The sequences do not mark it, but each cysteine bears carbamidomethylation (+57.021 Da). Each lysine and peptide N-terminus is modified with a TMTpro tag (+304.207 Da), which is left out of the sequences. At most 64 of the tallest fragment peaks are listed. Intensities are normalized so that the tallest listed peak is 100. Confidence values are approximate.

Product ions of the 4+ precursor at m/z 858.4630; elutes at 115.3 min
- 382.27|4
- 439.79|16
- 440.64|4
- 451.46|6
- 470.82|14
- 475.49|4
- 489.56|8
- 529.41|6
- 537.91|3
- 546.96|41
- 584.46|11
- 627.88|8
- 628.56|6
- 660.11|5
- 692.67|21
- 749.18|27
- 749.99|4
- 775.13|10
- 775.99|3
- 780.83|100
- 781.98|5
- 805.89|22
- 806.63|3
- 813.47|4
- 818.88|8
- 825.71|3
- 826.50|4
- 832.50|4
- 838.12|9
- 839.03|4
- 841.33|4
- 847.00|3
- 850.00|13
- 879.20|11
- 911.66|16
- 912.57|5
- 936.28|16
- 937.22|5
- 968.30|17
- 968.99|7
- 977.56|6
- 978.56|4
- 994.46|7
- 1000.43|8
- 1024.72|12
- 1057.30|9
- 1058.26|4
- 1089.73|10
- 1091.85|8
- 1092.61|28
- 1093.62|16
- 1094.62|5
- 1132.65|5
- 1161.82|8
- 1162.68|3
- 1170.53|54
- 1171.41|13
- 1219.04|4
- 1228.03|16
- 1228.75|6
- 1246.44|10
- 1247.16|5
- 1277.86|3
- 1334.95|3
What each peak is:
ion	m/z
y1 +K	451.46
y3²⁺ +GK	470.82
y5²⁺ +NL	584.46
y6²⁺ +S	627.88
y8²⁺ +LE	749.18
y9²⁺ +L	805.89
y10²⁺ +F	879.20
y11²⁺ +N	936.28
y13²⁺ +NQ	1057.30
y15²⁺ +PE	1170.53
y16²⁺ +D	1228.03
y18²⁺ +DV	1334.95
b2 +SH	529.41
b4²⁺ +YA	382.27
b5²⁺ +D	439.79
b6 +V	977.56
b7 +D	1092.61
b7²⁺	546.96
b12²⁺	838.12
b13²⁺ +F	911.66
b15²⁺ +LL	1024.72
b17²⁺ +ES	1132.65
b19²⁺ +NL	1246.44
b11²⁺ or y15³⁺	780.83
b14²⁺ or y20³⁺	968.30
b6 13C	978.56
b7 13C	1093.62
Peptide call: SHYADVDPENQNFLLESNLGKK (firm)
Calculated mass: 3429.8350 Da; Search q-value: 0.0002; Species: Homo sapiens; Precursor neutral mass: 3429.823 Da; Stretches of unproven order: S1-H2, Y3-A4, P8-E9, N10-Q11, N18-L19, G20-K21

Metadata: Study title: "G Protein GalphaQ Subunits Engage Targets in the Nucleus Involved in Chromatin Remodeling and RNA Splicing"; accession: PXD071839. The specimen is from Homo sapiens. Biotin labeling (500 µM, 1 h), streptavidin pulldown, on-bead trypsin digestion, TMT10plex labeling, high-pH reversed-phase fractionation into 8 fractions; nano-LC C18 on Orbitrap Fusion with multinotch SPS-MS3; Proteome Discoverer 2.4. Recorded for this sample: strain: HEK293A; material: cells; extract: streptavidin pulldown of biotinylated proteins; multiplexed conditions: Galphaq(Q209L)-TurboID, Galphaq(wild type)-TurboID, TurboID-CaaX control. Protease: trypsin. The instrument was Orbitrap Fusion, and the fragmentation method was CID. Fragment tolerance: 0.5 m/z.